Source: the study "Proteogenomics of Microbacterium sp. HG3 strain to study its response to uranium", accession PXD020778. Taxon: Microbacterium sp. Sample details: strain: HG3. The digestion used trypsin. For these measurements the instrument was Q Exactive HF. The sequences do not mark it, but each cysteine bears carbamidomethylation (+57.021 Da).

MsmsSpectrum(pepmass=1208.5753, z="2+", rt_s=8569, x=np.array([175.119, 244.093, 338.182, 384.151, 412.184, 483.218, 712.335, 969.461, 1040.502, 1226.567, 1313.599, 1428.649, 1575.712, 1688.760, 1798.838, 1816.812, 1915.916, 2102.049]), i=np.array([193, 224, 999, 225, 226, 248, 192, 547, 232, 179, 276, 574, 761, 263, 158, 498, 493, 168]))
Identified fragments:
y1 +R	175.119
y2 +Y	338.182
y6	712.335
y9 +GSL	969.461
y10 +A	1040.502
y11 +W	1226.567
y12 +S	1313.599
y13 +D	1428.649
y14 +F	1575.712
y15 +L	1688.760
y17 +VQ	1915.916
y19 +SV	2102.049
b3 +DAG	244.093
y16-H2O	1798.838
b5-H2O	384.151
b6-H2O	483.218
Sequence: DAGASVVQLFDSWAGSLSTADYR (99%)
Chemical formula: C106H158N28O37; Calculated mass: 2415.1343 Da; Matched intensity: 89%; Protein match: Uroporphyrinogen decarboxylase (hemE, A0ACD4B4V2); Measured neutral mass: 2415.136 Da; Order taken from the database: D1-G3, S5-V6, V7-Q8, G15-L17, S18-D21